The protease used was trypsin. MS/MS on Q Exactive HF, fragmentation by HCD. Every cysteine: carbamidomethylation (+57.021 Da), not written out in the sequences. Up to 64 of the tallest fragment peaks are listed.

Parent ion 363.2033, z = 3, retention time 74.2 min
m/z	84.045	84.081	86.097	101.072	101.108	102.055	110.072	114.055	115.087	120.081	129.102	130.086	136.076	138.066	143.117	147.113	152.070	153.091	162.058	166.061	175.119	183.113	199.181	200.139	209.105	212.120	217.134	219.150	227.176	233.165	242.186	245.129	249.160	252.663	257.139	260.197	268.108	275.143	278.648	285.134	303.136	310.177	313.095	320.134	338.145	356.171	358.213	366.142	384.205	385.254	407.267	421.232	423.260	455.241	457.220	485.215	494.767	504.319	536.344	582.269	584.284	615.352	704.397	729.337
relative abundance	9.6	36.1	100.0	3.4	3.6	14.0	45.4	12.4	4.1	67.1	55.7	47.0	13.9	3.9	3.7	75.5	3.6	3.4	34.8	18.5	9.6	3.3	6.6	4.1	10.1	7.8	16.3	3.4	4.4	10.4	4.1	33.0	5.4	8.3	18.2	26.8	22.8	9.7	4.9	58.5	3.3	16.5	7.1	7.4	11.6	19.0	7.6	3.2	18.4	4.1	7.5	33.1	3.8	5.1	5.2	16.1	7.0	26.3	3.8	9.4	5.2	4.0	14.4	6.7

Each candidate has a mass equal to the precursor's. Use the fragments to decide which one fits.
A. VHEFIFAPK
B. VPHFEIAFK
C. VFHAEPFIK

The peptide is VFHAEPFIK (C). Matched b and y ions by option: 2 for A, 3 for B and 11 for C.

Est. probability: 99%
Fragment ions:
y1: 147.113
y2: 260.197
y3: 407.267
y4: 504.319
y4^2+: 252.663
y6: 704.397
y7^2+: 421.232
y8^2+: 494.767
b3: 384.205
b4: 455.241
b5: 584.284
y1-H2O: 129.102
y1-NH3: 130.086
y2-H2O: 242.186
y5-H2O: 615.352
a2: 219.150
internal-HA: 209.105
internal-PF-CO: 217.134
internal-PF: 245.129
internal-FH-CO: 257.139
internal-FH: 285.134
internal-HAE-H2O: 320.134
internal-HAE: 338.145
internal-FHA: 356.171
internal-PFI: 358.213
internal-FHAE: 485.215
E-H2O immonium: 84.045
K-NH3 immonium: 84.081
L/I immonium: 86.097
K immonium: 101.108
E immonium: 102.055
H immonium: 110.072
F immonium: 120.081